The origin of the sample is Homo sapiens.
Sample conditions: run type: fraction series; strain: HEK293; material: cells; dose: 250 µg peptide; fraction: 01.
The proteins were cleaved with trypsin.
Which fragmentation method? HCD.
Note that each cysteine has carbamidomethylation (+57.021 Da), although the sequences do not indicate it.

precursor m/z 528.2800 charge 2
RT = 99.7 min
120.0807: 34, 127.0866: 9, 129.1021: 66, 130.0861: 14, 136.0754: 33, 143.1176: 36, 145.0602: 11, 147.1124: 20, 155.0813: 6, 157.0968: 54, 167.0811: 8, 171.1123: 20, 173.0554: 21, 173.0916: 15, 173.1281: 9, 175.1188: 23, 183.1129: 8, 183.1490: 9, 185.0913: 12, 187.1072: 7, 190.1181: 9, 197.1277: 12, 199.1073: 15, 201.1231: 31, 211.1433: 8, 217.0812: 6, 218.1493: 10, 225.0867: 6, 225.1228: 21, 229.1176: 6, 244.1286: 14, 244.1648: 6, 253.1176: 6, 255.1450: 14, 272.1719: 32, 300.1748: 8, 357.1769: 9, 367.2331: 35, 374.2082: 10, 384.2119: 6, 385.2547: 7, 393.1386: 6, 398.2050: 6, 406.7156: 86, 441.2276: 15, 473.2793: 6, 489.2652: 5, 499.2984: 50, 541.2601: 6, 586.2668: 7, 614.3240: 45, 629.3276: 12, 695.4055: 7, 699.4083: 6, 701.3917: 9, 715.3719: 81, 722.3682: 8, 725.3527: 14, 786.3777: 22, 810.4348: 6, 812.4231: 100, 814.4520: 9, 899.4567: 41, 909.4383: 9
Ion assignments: 175.12 y1; 272.17 y2; 385.25 y3; 499.30 y4; 614.32 y5; 715.37 y6; 812.42 y7; 406.72 y7++; 899.46 y8; 157.10 b1; 244.13 b2; 255.15 y2-NH3; 398.21 y7-NH3++; 441.23 y8-H2O++; 129.10 a1; 167.08 SP-H2O internal; 171.11 PT-CO internal; 183.15 LP-CO internal; 185.09 SP internal; 199.11 PT internal; 211.14 LP internal; 217.08 TD internal; 541.26 PTDNL internal
Matches:
  (carb)-LSPTDNLPR: 90%
Modifications: carbamylation on the N-terminus | Chemical formula: C44H74N14O16 | Matched intensity: 58% | Bonds covered: 8 of 8 | Observed mass: 1054.545 Da | Order not fixed by the main ion series: none